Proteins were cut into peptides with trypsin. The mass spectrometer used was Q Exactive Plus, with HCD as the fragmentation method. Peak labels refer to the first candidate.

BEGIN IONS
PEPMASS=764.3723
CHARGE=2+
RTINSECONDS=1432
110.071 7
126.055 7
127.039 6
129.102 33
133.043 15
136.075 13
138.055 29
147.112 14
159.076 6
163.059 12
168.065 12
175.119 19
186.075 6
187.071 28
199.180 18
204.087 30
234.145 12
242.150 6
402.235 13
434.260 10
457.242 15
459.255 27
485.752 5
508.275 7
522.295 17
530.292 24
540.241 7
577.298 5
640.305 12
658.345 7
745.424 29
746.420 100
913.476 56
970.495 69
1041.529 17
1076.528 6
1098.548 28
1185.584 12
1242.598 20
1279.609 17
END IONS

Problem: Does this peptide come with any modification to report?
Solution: The answer is no.

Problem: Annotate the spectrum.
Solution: y1 (147.112) | y4 (402.235) | y5 (459.255) | y6 (530.292) | y7 (658.345) | y10 (913.476) | y10^2 (457.242) | y11 (970.495) | y11^2 (485.752) | y12 (1041.529) | y13 (1098.548) | y14 (1185.584) | y15 (1242.598) | b2 (187.071) | y1-H2O (129.102) | b7-H2O (540.241) | a2 (159.076)

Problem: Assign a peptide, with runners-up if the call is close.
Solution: GEVGSGAGPGTQAGPSAK
Certainty: very high

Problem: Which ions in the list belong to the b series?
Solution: b2.